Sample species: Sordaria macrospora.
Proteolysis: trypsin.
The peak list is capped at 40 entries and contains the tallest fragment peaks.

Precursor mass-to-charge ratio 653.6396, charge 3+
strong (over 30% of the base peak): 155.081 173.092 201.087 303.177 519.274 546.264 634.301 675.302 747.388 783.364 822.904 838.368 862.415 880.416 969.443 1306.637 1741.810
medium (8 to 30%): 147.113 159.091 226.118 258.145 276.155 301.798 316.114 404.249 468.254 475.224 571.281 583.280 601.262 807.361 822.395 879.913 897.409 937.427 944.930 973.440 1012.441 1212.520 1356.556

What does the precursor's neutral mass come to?
It is 1957.897 Da, since (m/z − 1.00728) × 3 gives that value.

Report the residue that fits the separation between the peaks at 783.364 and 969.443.
A gap of 186.079 fits tryptophan (W), residue mass 186.079.

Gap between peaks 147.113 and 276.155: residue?
The residue mass of glutamate (E) is 129.043, which matches the gap of 129.042.

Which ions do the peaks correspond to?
{"y1 +K": 147.113, "y2 +E": 276.155, "y3 +K": 404.249, "y4 +D": 519.274, "y5 +D": 634.301, "y6 +L": 747.388, "y7 +D": 862.415, "y13++": 822.395, "y14++ +D": 879.913, "b2 +AE": 201.087, "b3 +D": 316.114, "b5 +VR": 571.281, "b7 +PD": 783.364, "b8 +W": 969.443, "b10 +QD": 1212.520, "y2-H2O": 258.145, "y8-NH3": 973.440, "y14-NH3": 1741.810, "a2": 173.092, "int. DVRP": 468.254, "Imm-W": 159.091}

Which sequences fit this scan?
AEDVRPDWQDLDDKEK (99%)

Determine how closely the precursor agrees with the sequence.
The m/z calculates to 653.6412, so the error is -2.4 ppm.

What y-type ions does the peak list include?
y1, y2, y3, y4, y5, y6, y7, y13 and y14.